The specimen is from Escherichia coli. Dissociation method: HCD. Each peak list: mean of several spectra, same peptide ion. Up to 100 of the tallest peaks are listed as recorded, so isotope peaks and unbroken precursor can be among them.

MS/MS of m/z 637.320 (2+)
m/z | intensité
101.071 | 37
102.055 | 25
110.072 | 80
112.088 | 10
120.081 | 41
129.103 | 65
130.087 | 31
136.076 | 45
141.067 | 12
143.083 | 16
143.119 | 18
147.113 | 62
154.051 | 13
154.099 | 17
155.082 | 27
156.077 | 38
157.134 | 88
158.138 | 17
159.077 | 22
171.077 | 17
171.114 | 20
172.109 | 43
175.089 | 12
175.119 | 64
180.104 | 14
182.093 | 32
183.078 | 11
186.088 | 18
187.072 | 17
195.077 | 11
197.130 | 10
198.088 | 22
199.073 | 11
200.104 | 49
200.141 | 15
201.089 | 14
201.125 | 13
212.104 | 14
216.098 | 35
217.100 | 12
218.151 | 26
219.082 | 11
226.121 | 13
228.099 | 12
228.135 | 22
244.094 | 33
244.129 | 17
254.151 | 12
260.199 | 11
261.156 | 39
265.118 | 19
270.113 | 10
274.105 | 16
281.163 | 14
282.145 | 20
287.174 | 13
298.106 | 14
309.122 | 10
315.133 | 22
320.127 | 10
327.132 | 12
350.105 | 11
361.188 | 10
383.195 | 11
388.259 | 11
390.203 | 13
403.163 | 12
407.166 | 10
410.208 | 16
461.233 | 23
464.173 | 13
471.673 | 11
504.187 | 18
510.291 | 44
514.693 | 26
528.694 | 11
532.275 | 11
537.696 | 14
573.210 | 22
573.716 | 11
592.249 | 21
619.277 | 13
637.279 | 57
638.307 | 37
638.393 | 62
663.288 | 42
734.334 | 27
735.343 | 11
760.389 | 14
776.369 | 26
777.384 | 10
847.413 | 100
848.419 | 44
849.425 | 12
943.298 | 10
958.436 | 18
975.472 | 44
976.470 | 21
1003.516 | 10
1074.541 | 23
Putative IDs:
1) QAVQALAAC(cam)GER [99%]
Modified residues: carbamidomethylation on C9
Theoretical neutral mass: 1272.6245 Da
Bond coverage: 8 of 11
Source protein: Glutaredoxin 4 (grxD, P0AC69)
Position in protein: 35-46
Explained peaks: 101.071 -> a1, 102.055 -> Imm-E, 112.088 -> Imm-R-NH3, 172.109 -> a2, 175.119 -> y1, 182.093 -> b2-H2O, 183.078 -> b2-NH3, 200.104 -> b2, 281.163 -> b3-H2O, 282.145 -> b3-NH3, 361.188 -> y3, 410.208 -> b4-NH3, 504.187 -> y4-NH3, 592.249 -> y5, 663.288 -> y6, 776.369 -> y7, 777.384 -> y7 M+1, 847.413 -> y8, 848.419 -> y8 M+1, 849.425 -> y8 M+2, 958.436 -> y9-NH3, 975.472 -> y9, 976.470 -> y9 M+1, 1074.541 -> y10